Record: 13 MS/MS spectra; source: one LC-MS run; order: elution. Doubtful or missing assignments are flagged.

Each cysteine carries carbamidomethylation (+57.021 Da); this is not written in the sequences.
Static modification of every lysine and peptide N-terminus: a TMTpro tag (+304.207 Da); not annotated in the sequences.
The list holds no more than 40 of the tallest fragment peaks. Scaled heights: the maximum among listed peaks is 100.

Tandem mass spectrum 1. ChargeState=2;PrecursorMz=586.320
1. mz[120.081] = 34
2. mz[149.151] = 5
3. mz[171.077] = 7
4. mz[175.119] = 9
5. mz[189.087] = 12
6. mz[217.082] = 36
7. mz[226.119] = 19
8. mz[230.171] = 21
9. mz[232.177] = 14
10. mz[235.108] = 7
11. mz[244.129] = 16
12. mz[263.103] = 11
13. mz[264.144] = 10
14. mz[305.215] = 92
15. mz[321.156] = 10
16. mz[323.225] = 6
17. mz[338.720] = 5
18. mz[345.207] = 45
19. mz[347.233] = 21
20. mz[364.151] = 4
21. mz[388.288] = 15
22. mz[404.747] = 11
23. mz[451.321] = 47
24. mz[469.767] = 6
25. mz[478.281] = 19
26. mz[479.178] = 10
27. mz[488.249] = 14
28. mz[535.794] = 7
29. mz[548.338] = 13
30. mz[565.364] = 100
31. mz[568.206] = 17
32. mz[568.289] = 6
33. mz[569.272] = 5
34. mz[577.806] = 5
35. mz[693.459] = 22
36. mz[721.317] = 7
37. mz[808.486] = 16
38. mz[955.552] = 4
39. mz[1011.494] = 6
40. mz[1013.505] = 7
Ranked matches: none found

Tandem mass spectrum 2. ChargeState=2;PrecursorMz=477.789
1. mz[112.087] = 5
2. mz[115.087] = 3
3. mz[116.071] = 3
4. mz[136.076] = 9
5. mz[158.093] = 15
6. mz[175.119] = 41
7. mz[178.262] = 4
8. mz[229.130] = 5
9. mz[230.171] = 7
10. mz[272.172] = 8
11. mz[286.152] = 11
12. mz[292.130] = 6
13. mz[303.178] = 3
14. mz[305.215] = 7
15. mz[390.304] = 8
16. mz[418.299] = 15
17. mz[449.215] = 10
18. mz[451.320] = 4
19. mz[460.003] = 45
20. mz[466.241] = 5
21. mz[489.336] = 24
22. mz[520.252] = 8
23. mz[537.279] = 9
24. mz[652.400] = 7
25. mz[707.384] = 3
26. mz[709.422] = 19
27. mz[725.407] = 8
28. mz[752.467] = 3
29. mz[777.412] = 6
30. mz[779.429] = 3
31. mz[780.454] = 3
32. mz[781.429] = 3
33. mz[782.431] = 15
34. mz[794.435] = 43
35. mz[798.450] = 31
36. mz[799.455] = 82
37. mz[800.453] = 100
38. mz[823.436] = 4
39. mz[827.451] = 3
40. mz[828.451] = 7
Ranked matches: no peptide assigned

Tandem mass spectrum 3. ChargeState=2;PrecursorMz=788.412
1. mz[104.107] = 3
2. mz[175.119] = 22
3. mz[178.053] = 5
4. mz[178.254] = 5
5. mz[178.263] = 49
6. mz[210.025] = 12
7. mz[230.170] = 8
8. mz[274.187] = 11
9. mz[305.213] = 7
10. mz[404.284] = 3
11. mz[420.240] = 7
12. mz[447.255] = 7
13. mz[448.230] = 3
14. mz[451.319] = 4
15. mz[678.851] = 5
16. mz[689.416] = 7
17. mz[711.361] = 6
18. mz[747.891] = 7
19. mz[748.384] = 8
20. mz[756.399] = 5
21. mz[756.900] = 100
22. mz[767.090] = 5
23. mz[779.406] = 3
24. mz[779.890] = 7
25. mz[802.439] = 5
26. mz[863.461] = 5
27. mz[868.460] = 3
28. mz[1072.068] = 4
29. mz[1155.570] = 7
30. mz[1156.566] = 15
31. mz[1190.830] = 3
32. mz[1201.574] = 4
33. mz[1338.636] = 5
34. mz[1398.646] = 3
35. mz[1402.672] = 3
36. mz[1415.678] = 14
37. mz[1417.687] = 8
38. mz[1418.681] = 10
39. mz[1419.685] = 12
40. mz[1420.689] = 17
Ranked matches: unassigned

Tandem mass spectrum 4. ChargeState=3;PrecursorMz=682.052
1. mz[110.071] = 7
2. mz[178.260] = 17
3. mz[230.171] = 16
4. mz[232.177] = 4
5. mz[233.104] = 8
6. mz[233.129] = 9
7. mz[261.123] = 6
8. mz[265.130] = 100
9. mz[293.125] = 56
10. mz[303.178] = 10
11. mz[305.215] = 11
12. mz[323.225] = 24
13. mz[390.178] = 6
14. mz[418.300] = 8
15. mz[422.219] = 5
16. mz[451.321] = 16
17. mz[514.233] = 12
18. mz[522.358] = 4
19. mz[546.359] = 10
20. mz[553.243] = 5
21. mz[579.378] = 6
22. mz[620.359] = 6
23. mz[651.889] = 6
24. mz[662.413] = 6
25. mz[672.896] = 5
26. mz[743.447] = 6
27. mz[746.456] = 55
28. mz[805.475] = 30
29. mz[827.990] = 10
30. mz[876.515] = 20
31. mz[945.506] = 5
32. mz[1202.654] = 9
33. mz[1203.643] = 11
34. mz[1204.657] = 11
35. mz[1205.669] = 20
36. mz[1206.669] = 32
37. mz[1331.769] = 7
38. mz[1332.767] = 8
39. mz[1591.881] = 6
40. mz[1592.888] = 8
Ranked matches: not identified

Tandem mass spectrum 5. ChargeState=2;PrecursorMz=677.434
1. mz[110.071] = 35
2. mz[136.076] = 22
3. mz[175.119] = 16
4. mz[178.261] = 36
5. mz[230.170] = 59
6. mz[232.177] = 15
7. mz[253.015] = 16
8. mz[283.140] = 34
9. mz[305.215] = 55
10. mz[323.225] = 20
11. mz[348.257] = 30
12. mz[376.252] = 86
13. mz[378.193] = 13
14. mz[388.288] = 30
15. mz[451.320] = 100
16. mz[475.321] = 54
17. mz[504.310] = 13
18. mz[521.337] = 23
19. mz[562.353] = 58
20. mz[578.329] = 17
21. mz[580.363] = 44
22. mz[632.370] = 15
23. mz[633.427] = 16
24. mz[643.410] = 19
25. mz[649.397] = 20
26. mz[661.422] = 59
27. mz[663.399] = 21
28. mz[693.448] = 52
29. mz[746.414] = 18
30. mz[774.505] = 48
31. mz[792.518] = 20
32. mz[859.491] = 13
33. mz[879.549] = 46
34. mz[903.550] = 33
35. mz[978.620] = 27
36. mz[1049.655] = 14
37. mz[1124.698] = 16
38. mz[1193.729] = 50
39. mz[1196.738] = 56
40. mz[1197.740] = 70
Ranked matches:
1) AVSVIEK - highly likely
Monoisotopic mass: 1352.8524 Da
Intensity explained: 54%
Fragment assignments:
451.320 → y1
580.363 → y2
693.448 → y3
792.518 → y4
879.549 → y5
978.620 → y6
376.252 → b1
475.321 → b2
562.353 → b3
661.422 → b4
774.505 → b5
903.550 → b6
643.410 → b4-H2O
348.257 → a1
633.427 → a4
305.215 → tag ion

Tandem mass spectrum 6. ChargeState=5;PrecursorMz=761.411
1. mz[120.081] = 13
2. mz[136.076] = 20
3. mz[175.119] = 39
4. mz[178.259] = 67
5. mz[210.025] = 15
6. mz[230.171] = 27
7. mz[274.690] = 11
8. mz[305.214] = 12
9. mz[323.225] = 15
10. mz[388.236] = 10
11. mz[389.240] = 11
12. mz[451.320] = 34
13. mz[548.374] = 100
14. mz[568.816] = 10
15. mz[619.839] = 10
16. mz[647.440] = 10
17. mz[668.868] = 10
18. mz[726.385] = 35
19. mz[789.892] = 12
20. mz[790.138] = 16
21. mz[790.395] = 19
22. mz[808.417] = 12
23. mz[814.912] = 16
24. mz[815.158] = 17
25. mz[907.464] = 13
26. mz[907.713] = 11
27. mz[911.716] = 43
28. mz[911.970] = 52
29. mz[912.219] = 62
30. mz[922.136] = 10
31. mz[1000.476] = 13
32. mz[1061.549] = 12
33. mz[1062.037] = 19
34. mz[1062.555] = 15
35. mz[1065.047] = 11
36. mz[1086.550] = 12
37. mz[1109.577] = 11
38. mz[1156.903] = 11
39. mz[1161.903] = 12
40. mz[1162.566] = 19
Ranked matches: unidentified

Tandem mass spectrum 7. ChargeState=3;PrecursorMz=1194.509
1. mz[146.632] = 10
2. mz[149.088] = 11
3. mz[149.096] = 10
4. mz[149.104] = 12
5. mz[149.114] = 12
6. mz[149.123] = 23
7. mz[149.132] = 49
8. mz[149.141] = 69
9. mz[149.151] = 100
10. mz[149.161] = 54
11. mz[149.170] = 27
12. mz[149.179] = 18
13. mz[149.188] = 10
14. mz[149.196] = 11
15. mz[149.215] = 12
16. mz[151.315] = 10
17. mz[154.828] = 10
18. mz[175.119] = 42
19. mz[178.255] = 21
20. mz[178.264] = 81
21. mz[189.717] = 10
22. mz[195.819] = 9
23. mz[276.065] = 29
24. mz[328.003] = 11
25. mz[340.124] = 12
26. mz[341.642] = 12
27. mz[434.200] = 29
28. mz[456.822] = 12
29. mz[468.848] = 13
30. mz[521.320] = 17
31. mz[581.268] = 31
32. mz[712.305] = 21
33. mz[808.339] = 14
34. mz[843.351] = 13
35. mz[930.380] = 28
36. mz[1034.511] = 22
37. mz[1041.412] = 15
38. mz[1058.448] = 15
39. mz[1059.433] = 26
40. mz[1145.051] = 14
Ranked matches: unidentified

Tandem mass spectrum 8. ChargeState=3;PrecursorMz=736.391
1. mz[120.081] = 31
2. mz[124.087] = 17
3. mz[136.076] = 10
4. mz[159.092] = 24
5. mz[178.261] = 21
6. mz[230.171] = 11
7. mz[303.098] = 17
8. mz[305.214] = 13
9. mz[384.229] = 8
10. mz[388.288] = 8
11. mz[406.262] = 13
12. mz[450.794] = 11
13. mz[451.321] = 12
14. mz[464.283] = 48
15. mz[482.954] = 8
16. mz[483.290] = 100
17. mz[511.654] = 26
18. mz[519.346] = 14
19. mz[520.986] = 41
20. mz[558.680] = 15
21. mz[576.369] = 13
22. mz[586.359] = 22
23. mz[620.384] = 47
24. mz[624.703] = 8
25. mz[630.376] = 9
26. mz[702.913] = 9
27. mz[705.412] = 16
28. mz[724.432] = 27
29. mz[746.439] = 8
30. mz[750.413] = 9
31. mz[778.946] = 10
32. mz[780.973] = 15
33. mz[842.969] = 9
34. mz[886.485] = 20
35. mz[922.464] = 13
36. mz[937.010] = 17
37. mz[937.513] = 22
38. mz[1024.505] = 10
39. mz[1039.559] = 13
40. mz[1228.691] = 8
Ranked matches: no reliable match

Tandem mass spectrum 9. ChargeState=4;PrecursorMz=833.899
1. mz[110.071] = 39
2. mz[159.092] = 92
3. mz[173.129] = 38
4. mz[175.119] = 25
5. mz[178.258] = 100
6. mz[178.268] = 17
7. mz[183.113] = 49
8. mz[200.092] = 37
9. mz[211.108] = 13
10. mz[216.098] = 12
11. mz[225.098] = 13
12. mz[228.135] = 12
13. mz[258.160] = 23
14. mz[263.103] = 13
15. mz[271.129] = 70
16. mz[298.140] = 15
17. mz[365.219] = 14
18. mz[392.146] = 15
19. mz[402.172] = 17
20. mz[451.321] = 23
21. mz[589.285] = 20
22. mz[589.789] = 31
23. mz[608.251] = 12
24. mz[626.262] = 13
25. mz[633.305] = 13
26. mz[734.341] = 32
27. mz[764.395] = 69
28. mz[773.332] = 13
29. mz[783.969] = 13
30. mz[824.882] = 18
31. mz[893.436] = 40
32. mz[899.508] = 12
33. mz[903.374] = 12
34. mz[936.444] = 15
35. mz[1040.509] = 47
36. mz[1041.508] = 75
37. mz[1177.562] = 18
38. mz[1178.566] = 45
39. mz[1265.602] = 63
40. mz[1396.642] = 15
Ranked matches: none found

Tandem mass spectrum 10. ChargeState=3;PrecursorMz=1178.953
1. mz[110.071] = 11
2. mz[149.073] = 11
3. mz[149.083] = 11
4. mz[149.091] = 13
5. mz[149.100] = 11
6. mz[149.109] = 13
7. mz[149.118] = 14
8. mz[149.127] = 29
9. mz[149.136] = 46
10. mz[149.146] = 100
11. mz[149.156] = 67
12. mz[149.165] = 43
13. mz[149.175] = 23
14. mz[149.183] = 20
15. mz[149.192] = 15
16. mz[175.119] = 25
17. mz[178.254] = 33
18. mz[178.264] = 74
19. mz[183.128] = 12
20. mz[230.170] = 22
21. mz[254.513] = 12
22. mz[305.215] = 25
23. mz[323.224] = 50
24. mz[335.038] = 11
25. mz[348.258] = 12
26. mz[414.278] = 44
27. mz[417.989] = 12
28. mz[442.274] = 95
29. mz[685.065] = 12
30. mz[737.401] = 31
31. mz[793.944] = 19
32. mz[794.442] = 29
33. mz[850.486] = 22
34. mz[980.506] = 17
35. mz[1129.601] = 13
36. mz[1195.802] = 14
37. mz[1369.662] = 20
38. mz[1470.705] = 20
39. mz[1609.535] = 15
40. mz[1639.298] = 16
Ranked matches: no reliable match

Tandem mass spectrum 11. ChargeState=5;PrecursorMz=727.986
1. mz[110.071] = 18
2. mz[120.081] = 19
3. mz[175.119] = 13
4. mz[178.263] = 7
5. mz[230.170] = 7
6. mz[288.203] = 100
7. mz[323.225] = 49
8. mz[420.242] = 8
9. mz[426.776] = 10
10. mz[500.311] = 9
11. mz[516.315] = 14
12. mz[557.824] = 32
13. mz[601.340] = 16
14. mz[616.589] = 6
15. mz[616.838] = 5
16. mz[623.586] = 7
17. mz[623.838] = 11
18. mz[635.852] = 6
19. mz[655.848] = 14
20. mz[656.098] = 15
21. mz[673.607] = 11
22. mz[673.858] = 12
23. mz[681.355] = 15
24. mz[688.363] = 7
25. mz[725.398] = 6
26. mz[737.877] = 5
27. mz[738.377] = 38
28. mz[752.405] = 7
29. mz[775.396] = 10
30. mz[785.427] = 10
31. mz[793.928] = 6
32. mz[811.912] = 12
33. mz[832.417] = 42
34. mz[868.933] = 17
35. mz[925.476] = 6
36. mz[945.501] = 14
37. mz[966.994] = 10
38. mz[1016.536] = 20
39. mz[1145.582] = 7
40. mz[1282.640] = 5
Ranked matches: no confident match

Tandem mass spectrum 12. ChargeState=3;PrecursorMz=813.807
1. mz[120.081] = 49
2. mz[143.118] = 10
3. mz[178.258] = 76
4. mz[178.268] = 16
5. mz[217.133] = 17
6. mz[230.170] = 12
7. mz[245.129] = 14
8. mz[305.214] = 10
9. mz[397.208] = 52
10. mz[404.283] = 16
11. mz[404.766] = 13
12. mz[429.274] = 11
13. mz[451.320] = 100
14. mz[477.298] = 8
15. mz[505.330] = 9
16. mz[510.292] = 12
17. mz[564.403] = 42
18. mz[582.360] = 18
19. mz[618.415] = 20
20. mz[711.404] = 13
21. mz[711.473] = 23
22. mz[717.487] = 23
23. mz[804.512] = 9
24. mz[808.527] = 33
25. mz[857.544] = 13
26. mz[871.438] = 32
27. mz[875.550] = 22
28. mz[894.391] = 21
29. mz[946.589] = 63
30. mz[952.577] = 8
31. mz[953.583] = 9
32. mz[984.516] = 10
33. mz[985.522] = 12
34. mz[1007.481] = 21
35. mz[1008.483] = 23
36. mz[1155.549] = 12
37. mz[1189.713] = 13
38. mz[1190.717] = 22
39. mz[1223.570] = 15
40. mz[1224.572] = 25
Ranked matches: unknown

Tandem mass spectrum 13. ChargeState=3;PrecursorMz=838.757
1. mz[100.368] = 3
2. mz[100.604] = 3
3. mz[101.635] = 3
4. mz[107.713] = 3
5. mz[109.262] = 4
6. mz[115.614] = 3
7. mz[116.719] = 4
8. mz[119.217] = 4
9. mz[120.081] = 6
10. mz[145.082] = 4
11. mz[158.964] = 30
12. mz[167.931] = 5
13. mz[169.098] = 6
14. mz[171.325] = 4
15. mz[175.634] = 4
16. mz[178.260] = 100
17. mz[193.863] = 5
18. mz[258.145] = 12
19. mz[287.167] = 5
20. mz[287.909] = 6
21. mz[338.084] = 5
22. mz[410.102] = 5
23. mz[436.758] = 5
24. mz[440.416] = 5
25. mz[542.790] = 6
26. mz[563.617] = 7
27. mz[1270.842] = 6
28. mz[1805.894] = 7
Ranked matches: no reliable match

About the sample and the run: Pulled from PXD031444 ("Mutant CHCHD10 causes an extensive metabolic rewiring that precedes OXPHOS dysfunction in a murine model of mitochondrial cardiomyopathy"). The sample comes from Mus musculus. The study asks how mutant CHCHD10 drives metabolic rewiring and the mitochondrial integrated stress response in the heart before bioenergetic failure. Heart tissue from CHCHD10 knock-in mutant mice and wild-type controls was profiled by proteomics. Recorded for this sample: material: heart. Proteolytic enzyme: trypsin. Data were collected with HCD fragmentation on Orbitrap Fusion Lumos.